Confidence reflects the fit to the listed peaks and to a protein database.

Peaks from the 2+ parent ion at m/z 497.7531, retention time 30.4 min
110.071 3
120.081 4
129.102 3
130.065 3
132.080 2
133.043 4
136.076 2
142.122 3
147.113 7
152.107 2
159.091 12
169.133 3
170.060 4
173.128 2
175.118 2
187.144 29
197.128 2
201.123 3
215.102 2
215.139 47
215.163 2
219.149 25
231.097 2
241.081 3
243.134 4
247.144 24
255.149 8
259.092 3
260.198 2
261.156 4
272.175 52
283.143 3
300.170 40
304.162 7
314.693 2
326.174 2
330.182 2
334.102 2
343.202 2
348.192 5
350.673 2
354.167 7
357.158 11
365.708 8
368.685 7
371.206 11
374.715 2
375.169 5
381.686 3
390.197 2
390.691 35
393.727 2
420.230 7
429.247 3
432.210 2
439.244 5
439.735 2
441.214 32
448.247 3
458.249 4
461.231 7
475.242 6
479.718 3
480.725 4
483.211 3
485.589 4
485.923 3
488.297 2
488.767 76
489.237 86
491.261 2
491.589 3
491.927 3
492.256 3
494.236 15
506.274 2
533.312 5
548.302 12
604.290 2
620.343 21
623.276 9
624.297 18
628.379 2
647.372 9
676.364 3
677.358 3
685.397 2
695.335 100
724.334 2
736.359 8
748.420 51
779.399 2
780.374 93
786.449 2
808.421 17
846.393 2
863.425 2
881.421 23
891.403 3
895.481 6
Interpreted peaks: 147.113 (y1 +K) | 260.198 (y2 +L) | 420.230 (y3 +C(cam)) | 533.312 (y4 +I) | 620.343 (y5 +S) | 780.374 (y6 +C(cam)) | 390.691 (y6(2+)) | 881.421 (y7 +T) | 441.214 (y7(2+)) | 215.139 (b2 +LT) | 375.169 (b3 +C(cam)) | 129.102 (y1-18) | 381.686 (y6-18(2+)) | 432.210 (y7-18(2+)) | 197.128 (b2-18) | 357.158 (b3-18) | 187.144 (a2) | 133.043 (imm. C(cam))
Sequence: LTC(cam)SIC(cam)LK
Est. probability: 0.90
PTMs: carbamidomethylation on C3 and carbamidomethylation on C6
Elemental formula: C41H75N11O13S2
Calculated monoisotopic mass: 993.4987 Da
Precursor error: -7.1 ppm
Observed mass: 993.492 Da
Stretches of unproven order: none
Looks chimeric with: WLAYAENK, 2+, precursor 497.75. Ions: 261.156 (y2) | 300.170 (b2) | 371.206 (b3) | 390.197 (y3) | 624.297 (y5) | 695.335 (y6) | 808.421 (y7)

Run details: Conditions of this sample: run type: standard. Method used for fragmentation: HCD. Source: synthetic peptides.